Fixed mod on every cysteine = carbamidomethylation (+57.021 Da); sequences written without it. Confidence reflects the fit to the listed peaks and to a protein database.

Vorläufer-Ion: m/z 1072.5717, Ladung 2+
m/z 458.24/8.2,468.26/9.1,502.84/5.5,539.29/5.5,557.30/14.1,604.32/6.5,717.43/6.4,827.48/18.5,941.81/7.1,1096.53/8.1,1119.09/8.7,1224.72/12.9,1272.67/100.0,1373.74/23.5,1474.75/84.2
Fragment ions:
  604.32 y4
  1272.67 y11
  1474.75 y13 +TT
  557.30 b6
Peptide matches: {"GIVTDAITTPVVNTSAYFFK": "uncertain, 60%"}

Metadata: Material from Arabidopsis thaliana was analysed. The sample: strain: Col-0; time: 2.5 weeks growth; medium: soil, 16 hour photoperiod. Digestion enzyme: trypsin. Measurements were performed with Q Exactive as the instrument.